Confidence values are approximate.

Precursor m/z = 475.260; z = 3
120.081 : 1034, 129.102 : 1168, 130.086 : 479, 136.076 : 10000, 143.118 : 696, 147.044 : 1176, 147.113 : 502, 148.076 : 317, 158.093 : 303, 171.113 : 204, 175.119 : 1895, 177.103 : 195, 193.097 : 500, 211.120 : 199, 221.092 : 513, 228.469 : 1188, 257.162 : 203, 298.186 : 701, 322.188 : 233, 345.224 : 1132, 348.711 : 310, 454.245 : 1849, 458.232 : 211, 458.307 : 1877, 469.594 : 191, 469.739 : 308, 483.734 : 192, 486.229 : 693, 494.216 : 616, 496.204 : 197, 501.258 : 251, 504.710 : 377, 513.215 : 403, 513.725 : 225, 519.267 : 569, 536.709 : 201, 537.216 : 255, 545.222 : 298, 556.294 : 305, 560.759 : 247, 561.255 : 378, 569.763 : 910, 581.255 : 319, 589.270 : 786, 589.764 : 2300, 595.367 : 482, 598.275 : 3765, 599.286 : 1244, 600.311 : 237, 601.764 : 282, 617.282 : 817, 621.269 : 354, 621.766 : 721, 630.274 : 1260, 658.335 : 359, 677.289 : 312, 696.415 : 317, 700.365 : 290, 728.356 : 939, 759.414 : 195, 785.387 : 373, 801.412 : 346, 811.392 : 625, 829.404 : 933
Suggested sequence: AREEIETHIAVR
P(correct): 99%
Other possibilities: -
Modified residues: none | Calculated mass: 1422.7579 Da | Intensity explained: 23% | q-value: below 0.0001 | Neutral mass: 1422.758 Da
Explained peaks:
y1 175.119
y3 345.224
y4 458.307
y5 595.367
y5++ 298.186
y6 696.415
y6++ 348.711
b4 486.229
b6 728.356
b7 829.404
b8++ 483.734
y1-NH3 158.093
y2-NH3 257.162
b2-NH3 211.120
b7-H2O 811.392
a4 458.232
a6 700.365
a7 801.412
internal-HIA 322.188

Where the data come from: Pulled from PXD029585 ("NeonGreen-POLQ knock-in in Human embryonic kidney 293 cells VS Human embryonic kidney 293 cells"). Organism: Homo sapiens. Sample conditions: strain: HEK-293T; material: nuclear extract; extract: mNeonGreen-Trap immunoprecipitation. Digestion was done with trypsin. Acquired on Orbitrap Exploris 480 with HCD.